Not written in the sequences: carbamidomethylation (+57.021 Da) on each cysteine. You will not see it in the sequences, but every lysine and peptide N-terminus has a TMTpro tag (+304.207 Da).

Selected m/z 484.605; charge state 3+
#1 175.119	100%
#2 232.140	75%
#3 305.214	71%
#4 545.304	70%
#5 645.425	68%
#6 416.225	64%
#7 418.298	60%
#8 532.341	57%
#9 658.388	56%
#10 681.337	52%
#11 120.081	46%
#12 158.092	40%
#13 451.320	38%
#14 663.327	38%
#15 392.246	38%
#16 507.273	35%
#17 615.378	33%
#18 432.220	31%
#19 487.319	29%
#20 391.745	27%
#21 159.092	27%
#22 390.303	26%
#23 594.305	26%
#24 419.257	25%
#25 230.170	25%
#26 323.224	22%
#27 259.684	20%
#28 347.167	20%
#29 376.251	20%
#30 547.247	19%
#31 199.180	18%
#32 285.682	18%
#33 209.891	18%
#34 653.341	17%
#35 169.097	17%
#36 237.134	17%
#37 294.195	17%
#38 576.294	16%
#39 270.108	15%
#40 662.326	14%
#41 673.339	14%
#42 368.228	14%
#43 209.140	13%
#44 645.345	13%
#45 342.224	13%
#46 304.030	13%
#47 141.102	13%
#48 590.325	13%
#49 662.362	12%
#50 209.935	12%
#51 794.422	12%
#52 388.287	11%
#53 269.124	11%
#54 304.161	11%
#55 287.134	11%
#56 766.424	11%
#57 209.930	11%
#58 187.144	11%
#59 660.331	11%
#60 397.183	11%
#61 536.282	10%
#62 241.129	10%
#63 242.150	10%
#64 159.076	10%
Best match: SDSSIILQER
Confidence: 0.99
Formula: C55[13C]7H107N15[15N]2O22
Calculated mass: 1450.7952 Da
Matched intensity: 37%
Source protein: Microsomal triglyceride transfer protein large subunit (Mttp, D4A1W8)
Order taken from the database: none
Annotation:
#1 175.119	100% y1
#2 232.140	75% ?
#3 305.214	71% intact tag
#4 545.304	70% y4
#5 645.425	68% ?
#6 416.225	64% ?
#7 418.298	60% ?
#8 532.341	57% ?
#9 658.388	56% y5
#10 681.337	52% b4
#11 120.081	46% ?
#12 158.092	40% y1-NH3
#13 451.320	38% ?
#14 663.327	38% b4-H2O
#15 392.246	38% b1
#16 507.273	35% b2
#17 615.378	33% ?
#18 432.220	31% y3
#19 487.319	29% ?
#20 391.745	27% ?
#21 159.092	27% ?
#22 390.303	26% ?
#23 594.305	26% b3
#24 419.257	25% ?
#25 230.170	25% ?
#26 323.224	22% ?
#27 259.684	20% ?
#28 347.167	20% ?
#29 376.251	20% ?
#30 547.247	19% ?
#31 199.180	18% ?
#32 285.682	18% ?
#33 209.891	18% ?
#34 653.341	17% a4
#35 169.097	17% ?
#36 237.134	17% ?
#37 294.195	17% ?
#38 576.294	16% b3-H2O
#39 270.108	15% ?
#40 662.326	14% ?
#41 673.339	14% ?
#42 368.228	14% ?
#43 209.140	13% ?
#44 645.345	13% ?
#45 342.224	13% ?
#46 304.030	13% ?
#47 141.102	13% ?
#48 590.325	13% ?
#49 662.362	12% ?
#50 209.935	12% ?
#51 794.422	12% b5
#52 388.287	11% ?
#53 269.124	11% ?
#54 304.161	11% y2
#55 287.134	11% y2-NH3
#56 766.424	11% a5
#57 209.930	11% ?
#58 187.144	11% ?
#59 660.331	11% ?
#60 397.183	11% ?
#61 536.282	10% ?
#62 241.129	10% ?
#63 242.150	10% ?
#64 159.076	10% ?

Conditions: The sample material stems from Rattus norvegicus. Sample details: strain: Wistar (RjHan:WI), male; material: liver; fraction: 2. Cleaved with trypsin. Precursors were fragmented using HCD; instrument: Q Exactive HF.